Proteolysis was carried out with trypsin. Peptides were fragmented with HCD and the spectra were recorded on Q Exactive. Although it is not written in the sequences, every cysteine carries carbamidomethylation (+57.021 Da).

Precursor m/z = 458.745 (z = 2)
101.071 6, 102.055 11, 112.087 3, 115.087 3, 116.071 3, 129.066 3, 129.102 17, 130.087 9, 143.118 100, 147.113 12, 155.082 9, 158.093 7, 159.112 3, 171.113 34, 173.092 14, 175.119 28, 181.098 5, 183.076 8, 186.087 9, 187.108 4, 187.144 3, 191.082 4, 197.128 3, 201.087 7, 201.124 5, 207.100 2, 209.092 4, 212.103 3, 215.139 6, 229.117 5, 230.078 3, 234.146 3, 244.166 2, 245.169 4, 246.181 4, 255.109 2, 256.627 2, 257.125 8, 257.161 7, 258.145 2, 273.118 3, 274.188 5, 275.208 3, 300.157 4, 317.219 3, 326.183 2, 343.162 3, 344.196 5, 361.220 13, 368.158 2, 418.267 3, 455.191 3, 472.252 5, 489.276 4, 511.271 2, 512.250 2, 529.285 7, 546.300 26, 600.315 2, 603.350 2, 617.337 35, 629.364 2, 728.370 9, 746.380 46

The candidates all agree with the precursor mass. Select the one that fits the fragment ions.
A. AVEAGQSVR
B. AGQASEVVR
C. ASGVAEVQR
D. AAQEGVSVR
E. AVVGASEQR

Answer: A

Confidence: 99%
Interpreted peaks: [(101.07, "immonium Q"), (102.06, "immonium E"), (112.09, "immonium R-NH3"), (129.07, "int(AG)"), (143.12, "a(2)"), (158.09, "y(1)-NH3"), (159.11, "int(SV-CO)"), (171.11, "b(2)"), (173.09, "int(EA-CO)"), (175.12, "y(1)"), (183.08, "int(EA-H2O)"), (186.09, "int(GQ)"), (187.11, "int(SV)"), (201.09, "int(EA)"), (201.12, "int(VE-CO)"), (229.12, "int(VE)"), (255.11, "int(GQS-H2O)"), (257.13, "int(AGQ)"), (257.16, "y(2)-NH3"), (273.12, "int(GQS)"), (274.19, "y(2)"), (300.16, "b(3)"), (344.20, "y(3)-NH3"), (361.22, "y(3)"), (472.25, "y(4)-NH3"), (489.28, "y(4)"), (546.30, "y(5)"), (600.32, "y(6)-NH3"), (617.34, "y(6)"), (728.37, "y(7)-H2O"), (746.38, "y(7)")]